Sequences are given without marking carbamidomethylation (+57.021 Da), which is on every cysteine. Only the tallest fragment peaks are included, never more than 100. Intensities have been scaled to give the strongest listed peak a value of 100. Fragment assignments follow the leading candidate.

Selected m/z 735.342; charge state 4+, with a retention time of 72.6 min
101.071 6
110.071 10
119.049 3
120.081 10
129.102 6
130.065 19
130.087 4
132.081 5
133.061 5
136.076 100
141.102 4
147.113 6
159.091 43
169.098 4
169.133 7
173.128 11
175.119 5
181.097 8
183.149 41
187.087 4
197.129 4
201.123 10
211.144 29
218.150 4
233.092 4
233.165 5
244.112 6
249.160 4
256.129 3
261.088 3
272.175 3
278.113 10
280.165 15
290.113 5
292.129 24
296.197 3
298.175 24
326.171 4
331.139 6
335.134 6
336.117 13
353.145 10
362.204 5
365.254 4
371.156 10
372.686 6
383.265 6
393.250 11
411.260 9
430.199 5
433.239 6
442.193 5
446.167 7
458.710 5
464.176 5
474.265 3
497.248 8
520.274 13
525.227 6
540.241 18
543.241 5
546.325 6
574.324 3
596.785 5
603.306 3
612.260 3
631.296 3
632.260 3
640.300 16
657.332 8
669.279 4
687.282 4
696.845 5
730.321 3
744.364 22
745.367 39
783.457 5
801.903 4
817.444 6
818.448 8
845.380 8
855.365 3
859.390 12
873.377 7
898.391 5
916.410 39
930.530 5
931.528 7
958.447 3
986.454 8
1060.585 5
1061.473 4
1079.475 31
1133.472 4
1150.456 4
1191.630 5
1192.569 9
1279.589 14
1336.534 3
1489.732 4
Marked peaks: 147.113 y1 +K, 218.150 y2 +A, 362.204 y4 +GS, 433.239 y5 +A, 520.274 y6 +S, 657.332 y7 +H, 744.364 y8 +S, 372.686 y8^2, 859.390 y9 +N(+0.98), 430.199 y9^2, 916.410 y10 +G, 458.710 y10^2, 1079.475 y11 +Y, 540.241 y11^2, 1192.569 y12 +L, 596.785 y12^2, 1279.589 y13 +S, 640.300 y13^2, 696.845 y14^2 +L, 1489.732 y15 +P, 745.367 y15^2, 497.248 y15^3, 801.903 y16^2 +L, 336.117 b3 +GDY, 464.176 b4 +Q, 632.260 b6 +PA, 1150.456 b12, 1336.534 b13 +W, 129.102 y1-H2O, 130.087 y1-NH3, 201.123 y2-NH3, 898.391 y10-H2O, 1061.473 y11-H2O, 631.296 y13-H2O^2, 446.167 b4-H2O, 141.102 internal-PA-CO, 169.098 internal-PA, 183.149 internal-LP-CO, 211.144 internal-LP, 256.129 internal-PAS, 280.165 internal-PLS-H2O, 292.129 internal-YQ, 298.175 internal-PLS, 331.139 internal-SGW, 371.156 internal-PASD, 411.260 internal-LPLS, 442.193 internal-PASDA, 543.241 internal-PASDAT, 574.324 internal-PLSLY, 101.071 imm(Q), 110.071 imm(H), 136.076 imm(Y), 159.091 imm(W)
Candidates, best first:
* GDYQPASDATSGWLPLSLYGN(+0.98)SHSAGSAK - 0.99
Matched intensity: 72%
Backbone bonds with an ion: 19 of 28

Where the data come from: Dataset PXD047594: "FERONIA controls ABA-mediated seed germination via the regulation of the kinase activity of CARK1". The sample derives from Arabidopsis thaliana. Digestion was done with trypsin. Instrument used: Q Exactive HF. Fragmentation used: HCD.